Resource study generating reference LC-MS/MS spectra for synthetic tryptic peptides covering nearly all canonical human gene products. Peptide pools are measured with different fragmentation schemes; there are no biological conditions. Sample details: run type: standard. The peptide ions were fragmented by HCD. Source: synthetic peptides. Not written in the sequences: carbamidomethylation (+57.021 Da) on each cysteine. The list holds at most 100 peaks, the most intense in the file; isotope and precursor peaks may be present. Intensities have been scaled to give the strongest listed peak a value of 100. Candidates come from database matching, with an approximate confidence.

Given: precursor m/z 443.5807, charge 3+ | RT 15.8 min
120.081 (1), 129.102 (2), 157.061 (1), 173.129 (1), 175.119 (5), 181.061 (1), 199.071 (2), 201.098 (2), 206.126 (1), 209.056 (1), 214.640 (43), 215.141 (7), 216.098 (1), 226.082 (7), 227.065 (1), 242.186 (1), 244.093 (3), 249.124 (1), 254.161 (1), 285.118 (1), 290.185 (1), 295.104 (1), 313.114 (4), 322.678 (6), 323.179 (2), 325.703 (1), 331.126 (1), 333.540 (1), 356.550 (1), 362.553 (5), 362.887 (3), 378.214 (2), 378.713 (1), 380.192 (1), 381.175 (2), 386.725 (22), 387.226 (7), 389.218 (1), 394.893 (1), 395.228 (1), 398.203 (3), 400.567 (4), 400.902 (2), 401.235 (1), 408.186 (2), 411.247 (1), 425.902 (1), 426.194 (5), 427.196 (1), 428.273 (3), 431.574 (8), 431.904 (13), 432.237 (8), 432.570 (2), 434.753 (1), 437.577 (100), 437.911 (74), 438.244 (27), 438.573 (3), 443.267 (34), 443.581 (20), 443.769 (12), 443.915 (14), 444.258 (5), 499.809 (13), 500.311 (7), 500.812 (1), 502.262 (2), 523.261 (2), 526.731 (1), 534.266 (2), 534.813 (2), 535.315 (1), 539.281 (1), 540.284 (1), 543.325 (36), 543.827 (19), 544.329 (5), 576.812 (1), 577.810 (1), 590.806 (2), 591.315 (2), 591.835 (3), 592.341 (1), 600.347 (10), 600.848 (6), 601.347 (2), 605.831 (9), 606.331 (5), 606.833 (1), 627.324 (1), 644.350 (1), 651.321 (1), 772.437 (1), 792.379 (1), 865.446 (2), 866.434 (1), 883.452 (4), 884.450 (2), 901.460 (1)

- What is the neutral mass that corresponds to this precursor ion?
  By the relation M = (m/z − 1.00728) × 3, M is 1327.720 Da.

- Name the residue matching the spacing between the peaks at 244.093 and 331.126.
  The peaks are 87.033 apart, matching serine (S) with residue mass 87.032.

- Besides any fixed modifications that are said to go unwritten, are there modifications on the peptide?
  Negative.

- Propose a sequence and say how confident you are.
  ENSLIKSEPRR - 99%

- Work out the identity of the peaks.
  437.577 [prec-H2O³⁺]; 437.911 [prec-H2O³⁺ 13C]; 214.640 [y3²⁺]; 543.325 [y9²⁺]; 438.244 [prec-H2O³⁺ 13C2]; 386.725 [y6²⁺]; 443.581 [prec³⁺]; 543.827 [y9²⁺ 13C]; 443.915 [prec³⁺ 13C]; 499.809 [y8²⁺]; 600.347 [y10²⁺]; 387.226 [y6²⁺ 13C]; 215.141 [y3²⁺ 13C]; 226.082 [b2-H2O]; 500.311 [y8²⁺ 13C]; 322.678 [y5²⁺]; 600.848 [y10²⁺ 13C]; 362.553 [y9³⁺]; 175.119 [y1]; 544.329 [y9²⁺ 13C2]; 426.194 [b4-H2O]; 400.567 [y10³⁺]; 313.114 [b3-H2O]; 883.452 [b8-H2O]; 428.273 [y3]; 244.093 [b2]; 591.835 [y10-NH3²⁺]; 362.887 [y9³⁺ 13C]; 400.902 [y10³⁺ 13C]; 601.347 [y10²⁺ 13C2]; 884.450 [b8-H2O 13C]; 323.179 [y5²⁺ 13C]; 534.813 [y9-NH3²⁺]; 378.214 [y6-NH3²⁺]; 434.753 [y7-NH3²⁺]; 644.350 [y5]; 500.812 [y8²⁺ 13C2]; 901.460 [b8]; 539.281 [b5-H2O]; 331.126 [b3]; 254.161 [int(PR)]; 627.324 [y5-NH3]; 333.540 [y8³⁺]; 206.126 [y3-NH3²⁺]; 535.315 [y9-NH3²⁺ 13C]; 216.098 [a2]; 592.341 [y10-NH3²⁺ 13C]; 227.065 [b2-NH3]; 427.196 [b4-H2O 13C]; 772.437 [y6]; 378.713 [y6-NH3²⁺ 13C]; 411.247 [y3-NH3]; 401.235 [y10³⁺ 13C2]; 540.284 [b5-H2O 13C]; 242.186 [int(IK)]